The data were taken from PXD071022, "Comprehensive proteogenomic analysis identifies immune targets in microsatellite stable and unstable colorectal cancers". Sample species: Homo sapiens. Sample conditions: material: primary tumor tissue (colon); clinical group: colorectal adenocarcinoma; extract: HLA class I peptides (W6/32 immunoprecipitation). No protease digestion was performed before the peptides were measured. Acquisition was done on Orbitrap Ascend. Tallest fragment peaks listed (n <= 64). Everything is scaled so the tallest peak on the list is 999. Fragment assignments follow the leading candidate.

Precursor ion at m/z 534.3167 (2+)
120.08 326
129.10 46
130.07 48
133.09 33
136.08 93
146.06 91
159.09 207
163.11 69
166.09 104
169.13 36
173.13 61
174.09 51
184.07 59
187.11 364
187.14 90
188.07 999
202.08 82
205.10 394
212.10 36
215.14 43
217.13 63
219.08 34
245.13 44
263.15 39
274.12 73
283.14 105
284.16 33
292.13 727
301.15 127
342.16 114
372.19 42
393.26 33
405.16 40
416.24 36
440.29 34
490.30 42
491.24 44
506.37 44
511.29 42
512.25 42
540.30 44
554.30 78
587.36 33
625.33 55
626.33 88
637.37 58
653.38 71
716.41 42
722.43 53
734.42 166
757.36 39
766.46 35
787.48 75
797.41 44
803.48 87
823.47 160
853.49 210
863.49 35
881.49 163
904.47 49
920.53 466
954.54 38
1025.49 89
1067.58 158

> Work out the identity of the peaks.
  205.10 y1
  853.49 y7
  159.09 imm(W)
  342.16 y2
  187.14 a2
  653.38 y5
  540.30 y4
  215.14 b2
  954.54 y8
  766.46 y6
  284.16 b3-H2O

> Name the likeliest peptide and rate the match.
LTSLLVVHW
Est. probability: 99%
Alternative assignments: none close

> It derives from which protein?
Vitamin K-dependent gamma-carboxylase (GGCX, P38435), residues 249 to 257.